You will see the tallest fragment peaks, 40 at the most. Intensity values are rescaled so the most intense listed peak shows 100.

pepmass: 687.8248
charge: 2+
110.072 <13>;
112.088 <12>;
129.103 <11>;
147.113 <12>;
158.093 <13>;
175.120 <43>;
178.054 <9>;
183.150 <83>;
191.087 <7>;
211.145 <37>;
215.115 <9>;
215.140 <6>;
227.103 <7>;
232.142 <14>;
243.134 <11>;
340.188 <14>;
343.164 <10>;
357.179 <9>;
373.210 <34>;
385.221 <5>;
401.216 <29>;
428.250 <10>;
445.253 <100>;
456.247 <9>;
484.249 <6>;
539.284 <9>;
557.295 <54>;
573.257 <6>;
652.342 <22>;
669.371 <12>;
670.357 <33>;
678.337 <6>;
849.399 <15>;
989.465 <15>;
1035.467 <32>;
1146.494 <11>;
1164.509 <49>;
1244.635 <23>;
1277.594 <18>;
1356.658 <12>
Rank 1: PLEGEYEPSPEK
Confidence: 0.99
Other candidates: none close
Mods: none
Molecular formula: C61H91N13O23
Theoretical neutral mass: 1373.6351 Da
Explained intensity: 49%
Source protein: Nitroreductase (SRIMR7_00860, A0ABY3YWQ8)
Protein positions: 2-13
Order not fixed by the main ion series: G4-E5, Y6-E7, P8-S9, P10-E11
Peak annotations: y1 at 147.113, y3 at 373.210, y5 at 557.295, y7 at 849.399, y9 at 1035.467, y10 at 1164.509, y11 at 1277.594, b2 at 211.145, b3 at 340.188, y1-H2O at 129.103, y5-H2O at 539.284, y10-H2O at 1146.494, a2 at 183.150, int LE-CO at 215.140, int EP at 227.103, int LE at 243.134

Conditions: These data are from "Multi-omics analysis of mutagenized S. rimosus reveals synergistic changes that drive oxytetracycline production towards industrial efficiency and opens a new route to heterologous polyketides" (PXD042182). The sample analysed here came from Streptomyces rimosus subsp. rimosus. Sample details: material: cells. Protein digestion was performed with trypsin. The instrument was Q Exactive HF. Where isotope peaks gave a fragment's charge, it was converted to its singly charged m/z.